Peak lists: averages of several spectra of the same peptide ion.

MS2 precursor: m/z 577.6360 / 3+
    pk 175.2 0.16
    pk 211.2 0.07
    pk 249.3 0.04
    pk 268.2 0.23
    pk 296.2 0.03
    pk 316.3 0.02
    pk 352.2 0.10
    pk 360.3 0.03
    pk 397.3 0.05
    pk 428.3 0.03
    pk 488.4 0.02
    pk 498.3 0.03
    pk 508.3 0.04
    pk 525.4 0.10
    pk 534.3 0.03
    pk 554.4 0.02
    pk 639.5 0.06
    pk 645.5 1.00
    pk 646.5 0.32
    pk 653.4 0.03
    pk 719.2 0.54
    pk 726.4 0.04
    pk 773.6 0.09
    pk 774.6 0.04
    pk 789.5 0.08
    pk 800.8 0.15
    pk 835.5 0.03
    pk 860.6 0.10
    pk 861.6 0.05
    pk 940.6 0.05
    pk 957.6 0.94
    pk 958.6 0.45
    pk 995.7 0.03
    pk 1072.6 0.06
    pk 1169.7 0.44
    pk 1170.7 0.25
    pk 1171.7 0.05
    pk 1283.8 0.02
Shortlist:
1. MYGPIPDPSKPPLYR (prob. 99%)
Formula: C81H123N19O21S
Theoretical neutral mass: 1729.8862 Da
Intensity explained: 80%
Backbone bonds with an ion: 10 of 14
Protein: DIBOA-glucoside dioxygenase BX6 (BX6, Q84TC2)
Protein's organism: Zea mays
Explained peaks: y5+ (645.5); y8+ (957.6); y13++ (719.2); y8+ iso1 (958.6); y10+ (1169.7); y5+ iso1 (646.5); y10+ iso1 (1170.7); y1+ (175.2); y14++ (800.8); y7+ (860.6); b3+ (352.2); y6+ (773.6); y9+ (1072.6); y7+ iso1 (861.6)

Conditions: This sample is of Zea mays origin. The experiment used HCD for fragmentation. Expect fragment mass errors of up to 0.5 m/z.